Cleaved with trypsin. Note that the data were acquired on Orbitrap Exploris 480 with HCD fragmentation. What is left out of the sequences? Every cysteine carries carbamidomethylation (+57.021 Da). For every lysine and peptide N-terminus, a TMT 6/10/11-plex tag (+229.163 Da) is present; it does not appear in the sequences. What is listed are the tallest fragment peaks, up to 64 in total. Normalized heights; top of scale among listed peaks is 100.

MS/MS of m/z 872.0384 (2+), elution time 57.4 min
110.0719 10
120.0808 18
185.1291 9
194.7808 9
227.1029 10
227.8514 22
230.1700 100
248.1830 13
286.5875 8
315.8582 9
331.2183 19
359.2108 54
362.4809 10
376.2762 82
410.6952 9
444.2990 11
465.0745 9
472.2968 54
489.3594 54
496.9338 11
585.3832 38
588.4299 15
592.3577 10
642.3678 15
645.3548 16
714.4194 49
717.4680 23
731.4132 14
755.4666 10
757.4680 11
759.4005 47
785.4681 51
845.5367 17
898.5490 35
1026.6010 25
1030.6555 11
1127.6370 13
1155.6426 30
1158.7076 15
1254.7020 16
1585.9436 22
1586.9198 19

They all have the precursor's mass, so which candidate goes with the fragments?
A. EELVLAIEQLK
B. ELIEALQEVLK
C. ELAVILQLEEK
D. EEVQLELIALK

ELIEALQEVLK (B).

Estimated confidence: 0.99
Annotation: [(185.1291, "internal-AL"), (230.1700, "cleaved tag"), (331.2183, "a1"), (359.2108, "b1"), (376.2762, "y1"), (444.2990, "a2"), (472.2968, "b2"), (489.3594, "y2"), (585.3832, "b3"), (588.4299, "y3"), (714.4194, "b4"), (717.4680, "y4"), (757.4680, "a5"), (785.4681, "b5"), (845.5367, "y5"), (898.5490, "b6"), (1026.6010, "b7"), (1155.6426, "b8"), (1158.7076, "y8"), (1254.7020, "b9")]